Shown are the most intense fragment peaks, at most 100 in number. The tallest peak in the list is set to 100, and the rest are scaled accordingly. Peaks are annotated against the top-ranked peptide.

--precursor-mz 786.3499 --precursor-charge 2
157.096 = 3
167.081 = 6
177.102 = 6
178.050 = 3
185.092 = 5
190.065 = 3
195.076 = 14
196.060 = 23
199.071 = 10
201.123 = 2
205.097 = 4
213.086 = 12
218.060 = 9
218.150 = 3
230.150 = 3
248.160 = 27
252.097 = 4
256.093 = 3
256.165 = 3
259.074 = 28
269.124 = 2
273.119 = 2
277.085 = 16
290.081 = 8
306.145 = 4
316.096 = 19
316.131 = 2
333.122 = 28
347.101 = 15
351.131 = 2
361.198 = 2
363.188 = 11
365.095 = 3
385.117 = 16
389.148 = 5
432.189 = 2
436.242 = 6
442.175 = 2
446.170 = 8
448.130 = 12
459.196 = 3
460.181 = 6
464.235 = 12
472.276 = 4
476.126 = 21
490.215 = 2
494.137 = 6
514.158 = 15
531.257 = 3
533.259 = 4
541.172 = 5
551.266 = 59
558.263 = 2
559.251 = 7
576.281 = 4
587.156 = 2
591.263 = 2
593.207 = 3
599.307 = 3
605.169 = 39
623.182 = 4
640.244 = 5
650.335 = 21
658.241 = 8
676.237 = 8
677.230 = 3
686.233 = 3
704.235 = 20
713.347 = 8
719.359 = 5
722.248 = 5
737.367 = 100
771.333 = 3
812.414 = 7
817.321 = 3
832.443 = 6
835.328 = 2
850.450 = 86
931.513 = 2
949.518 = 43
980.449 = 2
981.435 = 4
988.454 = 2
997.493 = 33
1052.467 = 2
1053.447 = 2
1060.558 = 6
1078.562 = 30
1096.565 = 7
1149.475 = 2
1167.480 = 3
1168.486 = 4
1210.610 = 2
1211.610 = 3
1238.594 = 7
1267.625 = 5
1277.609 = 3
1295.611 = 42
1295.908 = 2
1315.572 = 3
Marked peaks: 190.07 (int(GC[Carbamidomethyl]-CO)), 201.12 (int(IS)), 213.09 (b2-CH4SO), 218.06 (int(GC[Carbamidomethyl])), 230.15 (y2-H2O), 248.16 (y2), 259.07 (b2-H2O), 277.09 (b2), 290.08 (int(C[Carbamidomethyl]E)), 316.10 (b3-H2O), 347.10 (int(GC[Carbamidomethyl]E)), 363.19 (y3), 365.10 (int(M[Oxidation]GC[Carbamidomethyl])), 389.15 (int(C[Carbamidomethyl]EV)), 446.17 (int(GC[Carbamidomethyl]EV)), 464.24 (y4), 476.13 (b4-H2O), 494.14 (b4), 533.26 (y5-H2O), 551.27 (y5), 605.17 (b5-H2O), 623.18 (b5), 650.34 (y6), 704.24 (b6-H2O), 719.36 (y7-H2O), 722.25 (b6), 737.37 (y7), 771.33 (b7-CH4SO), 817.32 (b7-H2O), 832.44 (y8-H2O), 835.33 (b7), 850.45 (y8), 931.51 (y9-H2O), 949.52 (y9), 1060.56 (y10-H2O), 1078.56 (y10), 1238.59 (y11), 1277.61 (y12-H2O), 1295.61 (y12)
Suggested sequence: EM[Oxidation]GC[Carbamidomethyl]EVISVSTDTK (very strong)
Molecular formula: C62H106N16O27S2; Precursor mass error: -0.1 ppm; Intensity explained: 67%; Protein match: Alkyl hydroperoxide reductase C (ahpC1, O66779); Protein positions: 81-94; Precursor neutral mass: 1570.685 Da; Residues the ladder does not order: E1-M2, T13-K14

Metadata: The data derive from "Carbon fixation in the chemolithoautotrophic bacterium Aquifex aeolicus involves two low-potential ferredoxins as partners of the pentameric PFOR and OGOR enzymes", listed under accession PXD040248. The sample was obtained from Aquifex aeolicus. Experimental condition: strain: VF5; material: cells; medium: SME mineral medium with thiosulfate under H2/CO2; time: late exponential phase; extract: total protein extract (5% SDS), S-Trap digestion. Enzymatic digestion was performed using trypsin. Fragment spectra were generated by HCD and measured on Q Exactive.